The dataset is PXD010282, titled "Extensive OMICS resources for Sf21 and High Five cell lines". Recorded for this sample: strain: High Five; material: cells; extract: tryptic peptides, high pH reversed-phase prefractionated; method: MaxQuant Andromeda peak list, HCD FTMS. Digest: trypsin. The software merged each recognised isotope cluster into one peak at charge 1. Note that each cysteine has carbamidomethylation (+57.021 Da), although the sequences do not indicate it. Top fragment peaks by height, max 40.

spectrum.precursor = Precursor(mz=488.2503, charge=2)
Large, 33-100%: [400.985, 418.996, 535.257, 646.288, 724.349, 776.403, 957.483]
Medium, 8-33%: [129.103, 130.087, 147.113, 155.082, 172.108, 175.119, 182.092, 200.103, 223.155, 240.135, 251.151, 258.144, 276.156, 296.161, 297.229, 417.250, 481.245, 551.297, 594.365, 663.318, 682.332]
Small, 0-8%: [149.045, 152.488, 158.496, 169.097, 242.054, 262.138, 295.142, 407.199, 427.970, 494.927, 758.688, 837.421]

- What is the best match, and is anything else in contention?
  1) QALQGAMEK (confidence 0.99)

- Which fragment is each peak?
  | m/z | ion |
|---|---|
| 129.103 | y1-H2O |
| 130.087 | y1-NH3 |
| 147.113 | y1 |
| 172.108 | a2 |
| 182.092 | b2-H2O |
| 200.103 | b2 |
| 258.144 | y2-H2O |
| 276.156 | y2 |
| 296.161 | b3-NH3 |
| 407.199 | y3 |
| 481.245 | b5-NH3 |
| 535.257 | y5 |
| 551.297 | b6-H2O |
| 646.288 | y6-NH3 |
| 663.318 | y6 |
| 682.332 | b7-H2O |
| 776.403 | y7 |

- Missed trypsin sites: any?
  The peptide contains none.